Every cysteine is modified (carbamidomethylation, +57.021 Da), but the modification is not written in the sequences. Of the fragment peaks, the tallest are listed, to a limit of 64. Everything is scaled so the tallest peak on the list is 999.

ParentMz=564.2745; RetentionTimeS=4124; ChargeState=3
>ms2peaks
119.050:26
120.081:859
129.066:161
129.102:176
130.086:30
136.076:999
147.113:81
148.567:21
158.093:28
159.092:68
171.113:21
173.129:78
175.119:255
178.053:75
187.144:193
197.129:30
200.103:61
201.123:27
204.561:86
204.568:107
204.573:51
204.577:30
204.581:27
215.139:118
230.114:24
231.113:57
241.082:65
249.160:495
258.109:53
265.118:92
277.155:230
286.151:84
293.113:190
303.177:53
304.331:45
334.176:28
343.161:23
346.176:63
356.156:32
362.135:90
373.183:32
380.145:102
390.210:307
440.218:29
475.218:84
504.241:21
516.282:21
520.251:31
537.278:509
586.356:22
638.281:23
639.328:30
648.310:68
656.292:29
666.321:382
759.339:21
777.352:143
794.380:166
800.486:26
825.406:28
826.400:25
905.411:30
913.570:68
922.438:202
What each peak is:
  175.119 y1 +R
  303.177 y2 +Q
  390.210 y3 +S
  537.278 y4 +F
  666.321 y5 +E
  794.380 y6 +Q
  922.438 y8 +GA
  277.155 b2 +YL
  440.218 b3 +Y
  656.292 b5 +ES
  826.400 b7 +IG
  158.093 y1-NH3
  286.151 y2-NH3
  373.183 y3-NH3
  520.251 y4-NH3
  648.310 y5-H2O
  777.352 y6-NH3
  905.411 y8-NH3
  638.281 b5-H2O
  249.160 a2
  129.066 int. GA
  171.113 int. IG
  173.129 int. SI-CO
  200.103 int. AQ
  201.123 int. SI
  230.114 int. QE-CO
  258.109 int. QE
  265.118 int. YE-CO
  293.113 int. YE
  362.135 int. YES-H2O
  380.145 int. YES
  120.081 Imm-F
  136.076 Imm-Y
ID: YLYESIGAQEFSQR - confident
Formula: C76H111N19O25 | Monoisotopic mass: 1689.7999 Da | Mass error: +1.1 ppm | Intensity explained: 77% | Bond coverage: 11 of 13 | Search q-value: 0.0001 | Measured neutral mass: 1689.802 Da | Order not fixed by the main ion series: Y1-L2, E4-S5

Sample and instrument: Proteins were digested with trypsin. Acquired on Q Exactive.